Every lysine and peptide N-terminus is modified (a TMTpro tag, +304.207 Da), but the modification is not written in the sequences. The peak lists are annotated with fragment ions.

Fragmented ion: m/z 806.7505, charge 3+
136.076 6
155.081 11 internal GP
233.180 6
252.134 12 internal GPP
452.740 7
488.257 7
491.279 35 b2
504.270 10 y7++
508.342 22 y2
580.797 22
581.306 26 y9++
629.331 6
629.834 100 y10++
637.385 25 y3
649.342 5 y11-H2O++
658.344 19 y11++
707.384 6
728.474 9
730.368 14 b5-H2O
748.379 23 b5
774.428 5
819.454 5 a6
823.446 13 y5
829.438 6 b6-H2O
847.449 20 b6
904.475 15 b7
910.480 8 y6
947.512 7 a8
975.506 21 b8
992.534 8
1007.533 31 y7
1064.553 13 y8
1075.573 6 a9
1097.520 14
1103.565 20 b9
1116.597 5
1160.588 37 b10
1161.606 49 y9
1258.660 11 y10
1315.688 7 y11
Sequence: GEP[Oxidation]GSVGAQGPPGPSGEEGK
Probability correct: 0.70
Observed mass: 2417.230 Da

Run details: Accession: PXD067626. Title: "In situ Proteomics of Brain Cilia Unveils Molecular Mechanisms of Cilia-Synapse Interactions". Sample species: Mus musculus. Experimental condition: extract: streptavidin-enriched biotinylated proteins; fraction: fraction 2. Protease: trypsin. The experiment used HCD for fragmentation.